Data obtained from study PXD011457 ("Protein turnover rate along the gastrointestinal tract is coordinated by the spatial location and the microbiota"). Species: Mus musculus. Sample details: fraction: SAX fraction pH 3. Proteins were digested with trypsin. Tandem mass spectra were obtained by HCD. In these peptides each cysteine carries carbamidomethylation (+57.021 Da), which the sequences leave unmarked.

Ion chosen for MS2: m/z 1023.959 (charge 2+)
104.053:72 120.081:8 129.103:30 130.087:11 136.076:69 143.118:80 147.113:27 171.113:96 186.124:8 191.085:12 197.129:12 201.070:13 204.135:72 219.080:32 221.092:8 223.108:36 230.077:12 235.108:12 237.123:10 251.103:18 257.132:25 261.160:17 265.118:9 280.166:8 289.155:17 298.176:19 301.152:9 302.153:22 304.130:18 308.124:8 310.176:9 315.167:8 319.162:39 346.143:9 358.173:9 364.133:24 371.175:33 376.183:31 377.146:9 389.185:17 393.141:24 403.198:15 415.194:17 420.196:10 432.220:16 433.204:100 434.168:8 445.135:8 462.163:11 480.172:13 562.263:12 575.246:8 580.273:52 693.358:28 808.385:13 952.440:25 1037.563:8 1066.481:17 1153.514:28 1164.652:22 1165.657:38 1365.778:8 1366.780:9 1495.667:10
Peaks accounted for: imm M at 104.053 | imm F at 120.081 | y1-H2O at 129.103 | y1-NH3 at 130.087 | imm Y at 136.076 | a2 at 143.118 | y1 at 147.113 | b2 at 171.113 | y2-H2O at 186.124 | int(MS-CO) at 191.085 | int(MS-H2O) at 201.070 | y2 at 204.135 | int(MS) at 219.080 | int(YG) at 221.092 | int(SY-CO) at 223.108 | int(GGD) at 230.077 | int(SY) at 251.103 | int(LF) at 261.160 | y3-H2O at 301.152 | b3 at 302.153 | int(SYG) at 308.124 | int(LSN) at 315.167 | y3 at 319.162 | y4-H2O at 358.173 | b4-H2O at 371.175 | y4 at 376.183 | int(FGGN[Deamidated]) at 377.146 | b4 at 389.185 | int(YGGD) at 393.141 | y5 at 433.204 | y6 at 580.273 | y7 at 693.358 | y8 at 808.385 | y10 at 952.440 | y11 at 1066.481 | y12 at 1153.514 | y16 at 1495.667
Call: AVMSYGGDLSNGSDLFGGN[Deamidated]GK
Probability: 0.99
Also possible: -
Calculated monoisotopic mass: 2045.9000 Da | Explained intensity: 75% | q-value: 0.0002 | Protein match: Keratin, type I cytoskeletal 20 (Krt20, Q9D312) | Organism: Mus musculus | Measured neutral mass: 2045.903 Da | Order taken from the database: A1-V2, G6-L9, G12-S13